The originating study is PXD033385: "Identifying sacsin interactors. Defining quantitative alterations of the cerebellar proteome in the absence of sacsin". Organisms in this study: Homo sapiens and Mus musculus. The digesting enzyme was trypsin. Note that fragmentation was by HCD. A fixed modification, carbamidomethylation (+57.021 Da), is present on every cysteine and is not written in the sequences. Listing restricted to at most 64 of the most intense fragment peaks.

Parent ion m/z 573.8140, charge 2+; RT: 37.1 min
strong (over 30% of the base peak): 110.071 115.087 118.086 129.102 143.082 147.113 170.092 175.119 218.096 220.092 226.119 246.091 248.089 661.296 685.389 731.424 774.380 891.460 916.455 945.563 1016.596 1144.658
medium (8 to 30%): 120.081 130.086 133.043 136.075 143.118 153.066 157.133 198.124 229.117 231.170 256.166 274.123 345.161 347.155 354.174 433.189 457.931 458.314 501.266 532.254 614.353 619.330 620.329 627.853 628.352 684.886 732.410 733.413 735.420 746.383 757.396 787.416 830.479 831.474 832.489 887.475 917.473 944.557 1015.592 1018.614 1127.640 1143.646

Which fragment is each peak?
{"118.086": "y1", "231.170": "y2", "731.424": "y7", "891.460": "y8", "143.082": "b2", "256.166": "b3", "787.416": "b8", "916.455": "b9", "115.087": "a2", "133.043": "immonium C(cam)"}

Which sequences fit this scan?
AAICSGKVEIV
Conf.: 0.99

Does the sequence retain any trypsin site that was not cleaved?
1, namely after K7.

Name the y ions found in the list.
y1, y2, y7 and y8.